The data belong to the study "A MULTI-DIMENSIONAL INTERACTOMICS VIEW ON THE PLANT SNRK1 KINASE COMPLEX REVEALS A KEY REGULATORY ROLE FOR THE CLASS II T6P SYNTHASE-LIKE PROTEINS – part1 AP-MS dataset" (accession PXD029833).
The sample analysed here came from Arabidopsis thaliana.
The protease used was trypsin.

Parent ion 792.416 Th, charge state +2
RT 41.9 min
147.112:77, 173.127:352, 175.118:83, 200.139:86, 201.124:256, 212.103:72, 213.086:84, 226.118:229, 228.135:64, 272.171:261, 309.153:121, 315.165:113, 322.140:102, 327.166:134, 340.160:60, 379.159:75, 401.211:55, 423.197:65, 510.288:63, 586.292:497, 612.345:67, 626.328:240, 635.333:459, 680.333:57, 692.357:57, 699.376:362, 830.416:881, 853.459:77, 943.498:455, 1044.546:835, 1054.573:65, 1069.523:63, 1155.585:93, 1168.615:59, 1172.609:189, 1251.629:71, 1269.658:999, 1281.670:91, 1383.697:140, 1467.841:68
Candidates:
#1 SINPQTIMLGQEPR, probability 99%
Matched intensity: 87%; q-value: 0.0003; Precursor neutral mass: 1582.817 Da; Residues the ladder does not order: S1-I2, G10-Q11
Marked peaks: y1 (175.12), y2 (272.17), y3 (401.21), y5 (586.29), y6 (699.38), y7 (830.42), y8 (943.50), y9 (1044.55), y10 (1172.61), y11 (1269.66), y11^2 (635.33), y12 (1383.70), y12^2 (692.36), b2 (201.12), b3 (315.17), y10-NH3 (1155.59), y11-H2O^2 (626.33), a2 (173.13), internal-IN-CO (200.14), internal-NP (212.10), internal-PQ (226.12), internal-IN (228.14), internal-PQT-H2O (309.15), internal-PQT (327.17), internal-NPQ (340.16)